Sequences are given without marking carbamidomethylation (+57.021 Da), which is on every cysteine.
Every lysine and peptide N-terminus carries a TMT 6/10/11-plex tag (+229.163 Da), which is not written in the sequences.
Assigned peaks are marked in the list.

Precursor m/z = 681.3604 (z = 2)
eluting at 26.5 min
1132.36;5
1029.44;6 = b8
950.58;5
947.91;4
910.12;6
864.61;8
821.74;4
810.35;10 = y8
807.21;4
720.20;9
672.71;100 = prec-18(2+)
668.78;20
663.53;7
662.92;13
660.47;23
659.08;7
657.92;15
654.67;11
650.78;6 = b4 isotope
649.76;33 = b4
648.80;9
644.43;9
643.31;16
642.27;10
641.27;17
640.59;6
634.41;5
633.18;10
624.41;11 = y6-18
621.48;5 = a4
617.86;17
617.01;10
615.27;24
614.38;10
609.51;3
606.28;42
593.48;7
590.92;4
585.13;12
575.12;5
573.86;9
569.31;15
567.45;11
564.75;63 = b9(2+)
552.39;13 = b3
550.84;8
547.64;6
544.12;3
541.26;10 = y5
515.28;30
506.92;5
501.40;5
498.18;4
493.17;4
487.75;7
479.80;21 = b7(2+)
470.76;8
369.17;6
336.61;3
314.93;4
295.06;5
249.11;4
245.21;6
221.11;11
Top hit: ANHPATHAVTN 99%
Elemental formula: C55[13C]4H93N18[15N]O18
Monoisotopic mass: 1360.7051 Da
Intensity explained: 35%
Species: Paratrimastix pyriformis
Neutral mass: 1360.706 Da
Stretches of unproven order: A1-H3, A5-T6, T10-N11

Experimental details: The sample is from Paratrimastix pyriformis. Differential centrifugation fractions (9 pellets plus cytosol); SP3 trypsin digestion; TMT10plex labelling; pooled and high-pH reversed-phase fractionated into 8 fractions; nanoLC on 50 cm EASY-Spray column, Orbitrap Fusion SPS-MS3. Sample conditions: material: cells; tmt channels: differential centrifugation subcellular fractions (LOPIT). The protease here was trypsin. Fragmentation by CID; spectra measured on Orbitrap Fusion. Fragment m/z values are accurate only to about 0.5.